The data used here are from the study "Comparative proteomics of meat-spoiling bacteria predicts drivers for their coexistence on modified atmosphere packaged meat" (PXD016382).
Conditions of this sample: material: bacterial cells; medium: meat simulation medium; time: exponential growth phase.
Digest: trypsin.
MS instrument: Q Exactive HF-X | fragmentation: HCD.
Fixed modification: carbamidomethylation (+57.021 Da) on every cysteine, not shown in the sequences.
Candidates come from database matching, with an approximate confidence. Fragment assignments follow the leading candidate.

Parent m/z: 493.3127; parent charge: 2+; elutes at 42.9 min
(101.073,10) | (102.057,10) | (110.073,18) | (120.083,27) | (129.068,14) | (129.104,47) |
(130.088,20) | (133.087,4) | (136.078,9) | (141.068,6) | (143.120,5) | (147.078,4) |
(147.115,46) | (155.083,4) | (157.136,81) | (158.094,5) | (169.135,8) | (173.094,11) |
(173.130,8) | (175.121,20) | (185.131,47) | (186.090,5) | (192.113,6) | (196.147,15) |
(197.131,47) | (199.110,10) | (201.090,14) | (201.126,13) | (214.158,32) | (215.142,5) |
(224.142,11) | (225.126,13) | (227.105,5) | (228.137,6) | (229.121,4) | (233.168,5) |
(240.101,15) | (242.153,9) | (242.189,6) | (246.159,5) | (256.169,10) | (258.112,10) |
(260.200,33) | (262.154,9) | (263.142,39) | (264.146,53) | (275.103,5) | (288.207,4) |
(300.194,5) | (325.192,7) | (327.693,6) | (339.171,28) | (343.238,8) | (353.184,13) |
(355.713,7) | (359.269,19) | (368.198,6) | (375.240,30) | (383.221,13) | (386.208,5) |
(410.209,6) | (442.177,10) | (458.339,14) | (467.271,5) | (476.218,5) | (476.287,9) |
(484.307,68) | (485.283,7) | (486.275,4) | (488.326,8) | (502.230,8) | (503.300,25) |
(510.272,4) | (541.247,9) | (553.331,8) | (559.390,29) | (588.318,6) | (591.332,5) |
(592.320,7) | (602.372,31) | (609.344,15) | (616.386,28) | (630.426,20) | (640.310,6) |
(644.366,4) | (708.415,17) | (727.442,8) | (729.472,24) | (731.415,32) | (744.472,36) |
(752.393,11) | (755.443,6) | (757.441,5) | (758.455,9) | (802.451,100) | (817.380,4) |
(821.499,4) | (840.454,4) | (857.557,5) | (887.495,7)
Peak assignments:
- 101.073: a1
- 129.104: y1-H2O
- 130.088: y1-NH3
- 147.115: y1
- 214.158: a2
- 224.142: b2-H2O
- 225.126: b2-NH3
- 242.153: b2
- 242.189: y2-H2O
- 260.200: y2
- 300.194: internal TVV
- 339.171: b3-NH3
- 359.269: y3
- 386.208: internal NATV
- 410.209: b4-NH3
- 458.339: y4
- 484.307: precursor-H2O++
- 510.272: b5-H2O
- 559.390: y5
- 609.344: b6-H2O
- 630.426: y6
- 708.415: b7-H2O
- 727.442: y7-NH3
- 744.472: y7
- 821.499: b8-H2O
- 857.557: y8
ID: QLNATVVLK - 99%
Modifications: none
Chemical formula: C44H80N12O13
Calculated mass: 984.5968 Da
Mass error: +14.3 ppm
Intensity explained: 33%
Protein: ADP-dependent (S)-NAD(P)H-hydrate dehydratase (nnrD, A0AAW9K2G0)
Residues: 178-186
Protein's organism: Carnobacterium maltaromaticum